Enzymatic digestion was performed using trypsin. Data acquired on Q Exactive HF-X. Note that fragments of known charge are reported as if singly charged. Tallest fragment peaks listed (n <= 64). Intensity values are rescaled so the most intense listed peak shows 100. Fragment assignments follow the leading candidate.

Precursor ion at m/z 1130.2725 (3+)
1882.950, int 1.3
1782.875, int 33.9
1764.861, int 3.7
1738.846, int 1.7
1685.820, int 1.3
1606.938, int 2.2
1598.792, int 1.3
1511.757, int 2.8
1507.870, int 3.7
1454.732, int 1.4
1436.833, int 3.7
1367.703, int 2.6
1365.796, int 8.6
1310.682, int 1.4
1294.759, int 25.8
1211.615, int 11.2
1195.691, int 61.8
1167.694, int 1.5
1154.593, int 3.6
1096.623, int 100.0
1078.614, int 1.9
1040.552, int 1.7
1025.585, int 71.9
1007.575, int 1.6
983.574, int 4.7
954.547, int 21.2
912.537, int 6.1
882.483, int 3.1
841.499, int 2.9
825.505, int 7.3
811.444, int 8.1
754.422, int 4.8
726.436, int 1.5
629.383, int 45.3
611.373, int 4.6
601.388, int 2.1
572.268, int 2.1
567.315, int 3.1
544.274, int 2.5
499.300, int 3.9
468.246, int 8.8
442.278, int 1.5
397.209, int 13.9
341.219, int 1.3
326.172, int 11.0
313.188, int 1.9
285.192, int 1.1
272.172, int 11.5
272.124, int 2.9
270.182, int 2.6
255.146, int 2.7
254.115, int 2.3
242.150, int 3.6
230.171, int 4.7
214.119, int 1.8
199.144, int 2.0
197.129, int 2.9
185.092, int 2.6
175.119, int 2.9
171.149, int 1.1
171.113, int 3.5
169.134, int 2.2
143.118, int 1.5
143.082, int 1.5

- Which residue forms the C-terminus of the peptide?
  Arginine, i.e. R.

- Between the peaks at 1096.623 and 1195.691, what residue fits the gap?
  Difference 99.068, in line with valine (V) (residue mass 99.068).

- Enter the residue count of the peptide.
  Number of residues: 37.

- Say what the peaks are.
  y1 at 175.119, y2 at 272.172, y4 at 442.278, y5 at 499.300, y8 at 754.422, y9 at 811.444, y10 at 882.483, y12 at 1040.552, y14 at 1154.593, y15 at 1211.615, y16 at 1310.682, y17 at 1367.703, y18 at 1454.732, y19 at 1511.757, y20 at 1598.792, y21 at 1685.820, y22 at 1782.875, b2 at 185.092, b3 at 272.124, b4 at 629.383, b5 at 726.436, b6 at 825.505, b7 at 954.547, b8 at 1025.585, b9 at 1096.623, b10 at 1195.691, b11 at 1294.759, b12 at 1365.796, b13 at 1436.833, b14 at 1507.870, b15 at 1606.938, y2-NH3 at 255.146, y22-H2O at 1764.861, b3-H2O at 254.115, b4-H2O at 611.373, b8-H2O at 1007.575, b9-H2O at 1078.614, a4 at 601.388, a10 at 1167.694, int(AA) at 143.082, int(AV-CO) at 143.118, int(PV-CO) at 169.134, int(AV) at 171.113, int(VV-CO) at 171.149, int(PV) at 197.129, int(VV) at 199.144, int(AAA) at 214.119, int(AAV) at 242.150, int(AVV) at 270.182, int(VAAA) at 313.188, int(PVE) at 326.172, int(AAVV) at 341.219, int(PVEA) at 397.209, int(PVEAA) at 468.246, int(PVEAAV) at 567.315, cleaved tag at 230.171

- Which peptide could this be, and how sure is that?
  (ac)-AASK(tmt)PVEAAVVAAAVPSSGSGVGGGGTAGPGTGGLPR
Conf.: 99%
Alternative assignments: -

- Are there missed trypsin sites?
  No.

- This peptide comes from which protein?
  Mitochondrial import receptor subunit TOM70 (TOMM70, O94826), residues 2 to 38.

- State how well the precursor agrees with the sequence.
  Taking 1130.2723 as the calculated m/z, the error equals +0.2 ppm.

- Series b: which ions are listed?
  b2, b3, b4, b5, b6, b7, b8, b9, b10, b11, b12, b13, b14 and b15.